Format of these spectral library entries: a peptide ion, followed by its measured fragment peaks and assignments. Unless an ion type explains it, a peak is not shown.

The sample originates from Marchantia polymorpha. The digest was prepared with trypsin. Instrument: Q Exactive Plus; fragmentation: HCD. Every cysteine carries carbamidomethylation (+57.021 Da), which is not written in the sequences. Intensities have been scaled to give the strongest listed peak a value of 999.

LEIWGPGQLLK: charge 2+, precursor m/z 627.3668
101.071 : 18 "Imm-Q"
102.055 : 35 "Imm-E"
129.102 : 66 "y1-H2O+"
130.086 : 29 "y1-NH3+"
147.112 : 94 "y1+"
159.091 : 158 "Imm-W"
215.138 : 413 "a2+"
243.133 : 999 "b2+"
244.107 : 19 "int WG"
260.195 : 35 "y2+"
272.175 : 99 "int IW-CO"
283.139 : 52 "int PGQ"
300.171 : 87 "int IW"
328.213 : 20 "y6++"
340.160 : 32 "int GPGQ"
356.217 : 166 "b3+"
357.191 : 26 "int IWG"
373.280 : 43 "y3+"
396.223 : 48 "int PGQL"
441.251 : 37 "y8-NH3++"
449.759 : 51 "y8++"
486.235 : 34 "int EIWG"
506.303 : 19 "y9++"
509.306 : 24 "int PGQLL"
542.297 : 46 "b4+"
558.358 : 25 "y5+"
599.316 : 44 "b5+"
655.412 : 307 "y6+"
712.433 : 778 "y7+"
898.512 : 649 "y8+"
1011.596 : 238 "y9+"
1140.635 : 40 "y10+"
Estimated confidence: confident

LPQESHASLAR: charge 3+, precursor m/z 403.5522
110.071 : 214 "Imm-H"
158.092 : 71 "y1-NH3+"
175.119 : 999 "y1+"
183.112 : 51 "int SL-H2O"
183.149 : 47 "a2+"
198.123 : 57 "int PQ-CO"
201.123 : 69 "int SL"
226.118 : 132 "int PQ"
327.688 : 57 "y6++"
359.238 : 65 "y3+"
365.856 : 376 "y10+++"
371.201 : 66 "y7++"
426.719 : 62 "y8-H2O++"
435.726 : 42 "y8++"
446.272 : 190 "y4+"
490.748 : 184 "y9-H2O++"
491.242 : 281 "y9-NH3++"
499.754 : 87 "y9++"
517.308 : 215 "y5+"
548.280 : 260 "y10++"
654.366 : 61 "y6+"
741.400 : 105 "y7+"
870.439 : 114 "y8+"
Estimated confidence: confident